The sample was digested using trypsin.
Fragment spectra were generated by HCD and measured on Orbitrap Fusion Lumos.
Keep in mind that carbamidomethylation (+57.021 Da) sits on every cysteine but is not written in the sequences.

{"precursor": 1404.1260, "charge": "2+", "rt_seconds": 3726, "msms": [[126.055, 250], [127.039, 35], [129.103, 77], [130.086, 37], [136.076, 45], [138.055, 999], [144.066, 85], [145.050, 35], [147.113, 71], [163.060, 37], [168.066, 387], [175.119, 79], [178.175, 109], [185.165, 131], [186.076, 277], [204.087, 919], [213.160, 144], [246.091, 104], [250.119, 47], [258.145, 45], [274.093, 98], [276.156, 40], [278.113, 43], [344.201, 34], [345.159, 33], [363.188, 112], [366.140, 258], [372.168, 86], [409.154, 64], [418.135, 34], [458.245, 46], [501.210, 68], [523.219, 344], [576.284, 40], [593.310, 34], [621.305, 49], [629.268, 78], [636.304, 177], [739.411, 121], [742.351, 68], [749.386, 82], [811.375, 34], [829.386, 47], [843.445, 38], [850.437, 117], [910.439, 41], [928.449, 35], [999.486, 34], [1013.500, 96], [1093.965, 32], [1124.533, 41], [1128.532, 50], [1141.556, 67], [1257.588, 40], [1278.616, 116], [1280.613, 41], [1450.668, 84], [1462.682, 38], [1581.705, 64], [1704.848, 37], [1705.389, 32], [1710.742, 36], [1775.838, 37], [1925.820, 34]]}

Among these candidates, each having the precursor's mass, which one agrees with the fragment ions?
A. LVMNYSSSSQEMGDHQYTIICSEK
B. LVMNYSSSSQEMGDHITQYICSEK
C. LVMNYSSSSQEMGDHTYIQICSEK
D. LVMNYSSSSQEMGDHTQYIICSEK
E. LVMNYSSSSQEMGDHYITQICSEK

Choose A, LVMNYSSSSQEMGDHQYTIICSEK.

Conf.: 0.99
Fragment annotation: 129.103 y1-H2O | 130.086 y1-NH3 | 136.076 Imm-Y | 147.113 y1 | 185.165 a2 | 213.160 b2 | 258.145 y2-H2O | 276.156 y2 | 344.201 b3 | 345.159 int. VMN | 363.188 y3 | 409.154 int. MNY | 458.245 b4 | 523.219 y4 | 593.310 a5 | 621.305 b5 | 636.304 y5 | 749.386 y6 | 850.437 y7 | 1013.500 y8 | 1093.965 y19^2 | 1124.533 y9-NH3 | 1141.556 y9 | 1278.616 y10 | 1450.668 y12 | 1581.705 y13 | 1710.742 y14 | 1925.820 y16